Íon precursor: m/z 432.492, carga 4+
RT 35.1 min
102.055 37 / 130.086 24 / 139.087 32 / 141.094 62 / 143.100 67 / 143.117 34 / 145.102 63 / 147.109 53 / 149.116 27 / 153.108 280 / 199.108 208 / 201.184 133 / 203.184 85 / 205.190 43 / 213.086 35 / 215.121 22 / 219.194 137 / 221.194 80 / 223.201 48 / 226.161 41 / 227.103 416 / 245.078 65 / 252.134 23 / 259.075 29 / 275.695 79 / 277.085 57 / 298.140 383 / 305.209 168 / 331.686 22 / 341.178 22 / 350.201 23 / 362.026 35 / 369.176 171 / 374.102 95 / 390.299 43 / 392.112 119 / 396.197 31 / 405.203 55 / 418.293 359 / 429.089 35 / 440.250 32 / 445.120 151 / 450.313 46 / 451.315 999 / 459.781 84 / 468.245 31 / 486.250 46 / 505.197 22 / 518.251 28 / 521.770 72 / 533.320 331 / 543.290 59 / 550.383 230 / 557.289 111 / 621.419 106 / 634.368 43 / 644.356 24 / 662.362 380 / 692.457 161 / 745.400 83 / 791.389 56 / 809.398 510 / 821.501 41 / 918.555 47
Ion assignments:
451.315 y1
226.161 y1^2+
550.383 y2
275.695 y2^2+
621.419 y3
692.457 y4
821.501 y5
918.555 y6
459.781 y6^2+
418.293 b1
533.320 b2
662.362 b3
809.398 b4
644.356 b3-H2O
745.400 b4-CH4SO
791.389 b4-H2O
390.299 a1
634.368 a3
199.108 internal PE-CO
227.103 internal PE
245.078 internal DE
259.075 internal EM(+15.99)-H2O
277.085 internal EM(+15.99)
298.140 internal PEA
369.176 internal PEAA
374.102 internal DEM(+15.99)-H2O
392.112 internal DEM(+15.99)
468.245 internal PEAAV
102.055 imm(E)
305.209 tag ion
Putative peptide: (+304.21)-IDEM(+15.99)PEAAVK(+304.21)
Confidence: 99%
Lower-ranked matches: none
Cleavages seen: 9 of 9 | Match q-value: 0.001 | Protein match: Hepatoma-derived growth factor (Hdgf, Q8VHK7) | Observed mass: 1725.939 Da | Order not fixed by the main ion series: none

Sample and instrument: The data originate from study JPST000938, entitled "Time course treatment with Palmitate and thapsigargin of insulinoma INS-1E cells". Sample origin: Rattus rattus. Sample conditions: material: INS-1E insulinoma cells; strain: INS-1E. Cleavage enzyme: trypsin. MS/MS on LTQ Orbitrap Velos, fragmentation by HCD.